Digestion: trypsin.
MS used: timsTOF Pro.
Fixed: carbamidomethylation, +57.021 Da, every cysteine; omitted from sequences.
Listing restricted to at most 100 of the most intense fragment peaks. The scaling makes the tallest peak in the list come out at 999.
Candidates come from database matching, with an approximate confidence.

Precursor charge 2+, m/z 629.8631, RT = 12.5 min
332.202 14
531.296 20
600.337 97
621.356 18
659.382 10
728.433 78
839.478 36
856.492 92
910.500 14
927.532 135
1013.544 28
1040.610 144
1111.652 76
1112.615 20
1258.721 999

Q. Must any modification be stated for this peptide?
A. No reportable modification.

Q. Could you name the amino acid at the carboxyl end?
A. K, that is, lysine.

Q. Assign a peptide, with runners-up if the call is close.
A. {"FALAQKPEQVK": 0.99}

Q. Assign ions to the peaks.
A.
ion	m/z
y(5)+	600.337
y(6)+	728.433
y(7)+	856.492
y(8)+	927.532
y(9)+	1040.610
y(10)+	1111.652
b(3)+	332.202
b(5)+	531.296
b(9)+	1013.544
b(10)+	1112.615
y(8)-NH3+	910.500
prec-NH3++	621.356
prec+	1258.721

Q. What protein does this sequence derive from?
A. Proactivator polypeptide (AM587_10016984, A0A0W8C800), residues 858 to 868; it is shared, with other genes numbering 5.